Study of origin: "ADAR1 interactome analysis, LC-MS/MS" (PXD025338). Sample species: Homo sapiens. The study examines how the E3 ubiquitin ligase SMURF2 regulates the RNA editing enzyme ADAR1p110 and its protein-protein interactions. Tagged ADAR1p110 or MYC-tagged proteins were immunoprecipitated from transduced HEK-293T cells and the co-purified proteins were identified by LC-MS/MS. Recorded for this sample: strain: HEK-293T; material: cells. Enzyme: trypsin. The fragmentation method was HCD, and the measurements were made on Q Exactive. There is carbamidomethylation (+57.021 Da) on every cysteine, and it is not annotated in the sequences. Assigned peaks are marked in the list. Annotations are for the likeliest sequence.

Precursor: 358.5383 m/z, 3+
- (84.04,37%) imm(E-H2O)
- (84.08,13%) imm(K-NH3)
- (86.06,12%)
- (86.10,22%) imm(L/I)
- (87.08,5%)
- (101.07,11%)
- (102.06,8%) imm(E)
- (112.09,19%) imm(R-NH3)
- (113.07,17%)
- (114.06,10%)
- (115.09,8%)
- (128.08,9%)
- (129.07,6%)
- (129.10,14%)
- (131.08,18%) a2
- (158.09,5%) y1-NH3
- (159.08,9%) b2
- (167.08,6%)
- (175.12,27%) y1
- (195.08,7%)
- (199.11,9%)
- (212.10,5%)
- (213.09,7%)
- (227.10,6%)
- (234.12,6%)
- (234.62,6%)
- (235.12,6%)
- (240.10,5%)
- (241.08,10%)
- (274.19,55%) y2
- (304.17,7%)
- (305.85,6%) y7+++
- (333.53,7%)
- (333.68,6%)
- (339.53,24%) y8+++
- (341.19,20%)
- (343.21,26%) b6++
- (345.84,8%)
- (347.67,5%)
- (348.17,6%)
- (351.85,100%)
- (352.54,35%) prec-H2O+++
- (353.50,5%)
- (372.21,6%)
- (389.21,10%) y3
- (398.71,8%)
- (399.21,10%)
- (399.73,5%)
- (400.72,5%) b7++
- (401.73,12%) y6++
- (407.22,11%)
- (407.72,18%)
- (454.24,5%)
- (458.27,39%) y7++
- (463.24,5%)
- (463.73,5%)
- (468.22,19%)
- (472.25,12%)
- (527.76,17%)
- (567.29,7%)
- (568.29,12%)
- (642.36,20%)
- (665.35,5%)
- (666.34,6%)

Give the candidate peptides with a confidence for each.
GTIRKEDVR, high